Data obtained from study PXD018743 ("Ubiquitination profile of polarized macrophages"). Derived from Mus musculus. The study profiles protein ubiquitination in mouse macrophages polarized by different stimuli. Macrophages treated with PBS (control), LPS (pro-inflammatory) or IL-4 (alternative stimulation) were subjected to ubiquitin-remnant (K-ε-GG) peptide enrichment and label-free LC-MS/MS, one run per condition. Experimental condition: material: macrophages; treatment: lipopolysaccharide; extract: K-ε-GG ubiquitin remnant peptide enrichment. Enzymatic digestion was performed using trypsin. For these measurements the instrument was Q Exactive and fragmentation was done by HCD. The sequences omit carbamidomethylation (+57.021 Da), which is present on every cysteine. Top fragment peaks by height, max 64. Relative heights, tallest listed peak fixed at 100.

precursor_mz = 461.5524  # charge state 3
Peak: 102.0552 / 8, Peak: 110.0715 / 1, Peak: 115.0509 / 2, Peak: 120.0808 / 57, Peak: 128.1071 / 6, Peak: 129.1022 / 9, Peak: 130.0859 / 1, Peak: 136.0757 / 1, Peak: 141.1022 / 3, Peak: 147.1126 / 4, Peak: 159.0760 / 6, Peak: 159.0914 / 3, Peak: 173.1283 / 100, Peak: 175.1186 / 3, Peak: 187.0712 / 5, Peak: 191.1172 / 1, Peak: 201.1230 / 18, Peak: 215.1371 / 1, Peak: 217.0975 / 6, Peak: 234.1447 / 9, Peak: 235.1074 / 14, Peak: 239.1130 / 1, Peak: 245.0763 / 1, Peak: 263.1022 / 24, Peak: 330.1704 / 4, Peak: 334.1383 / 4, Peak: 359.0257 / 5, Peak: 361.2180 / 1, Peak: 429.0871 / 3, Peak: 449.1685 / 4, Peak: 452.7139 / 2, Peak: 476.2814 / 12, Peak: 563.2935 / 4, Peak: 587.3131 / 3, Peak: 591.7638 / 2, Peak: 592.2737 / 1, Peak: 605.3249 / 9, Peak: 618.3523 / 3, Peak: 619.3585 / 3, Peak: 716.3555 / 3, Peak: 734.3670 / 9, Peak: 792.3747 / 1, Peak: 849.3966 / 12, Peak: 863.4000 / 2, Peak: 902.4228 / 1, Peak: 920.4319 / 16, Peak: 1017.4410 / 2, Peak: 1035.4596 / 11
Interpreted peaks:
m/z 147.1126: y1
m/z 234.1447: y2
m/z 476.2814: y3
m/z 605.3249: y4
m/z 734.3670: y5
m/z 849.3966: y6
m/z 920.4319: y7
m/z 1035.4596: y8
m/z 591.7638: y9++
m/z 201.1230: b2
m/z 129.1022: y1-H2O
m/z 130.0859: y1-NH3
m/z 587.3131: y4-H2O
m/z 716.3555: y5-H2O
m/z 902.4228: y7-H2O
m/z 1017.4410: y8-H2O
m/z 173.1283: a2
m/z 159.0760: int(DA-CO)
m/z 187.0712: int(DA)
m/z 235.1074: int(FD-CO)
m/z 245.0763: int(DE)
m/z 263.1022: int(FD)
m/z 334.1383: int(FDA)
m/z 449.1685: int(FDAD)
m/z 102.0552: imm E
m/z 120.0808: imm F
Candidates:
- SIFDADEEK(+114.04)SK: firm
Monoisotopic mass: 1381.6361 Da
Precursor mass error: -0.6 ppm
Explained intensity: 86%
Cleavages seen: 9 of 10
Organism: Mus musculus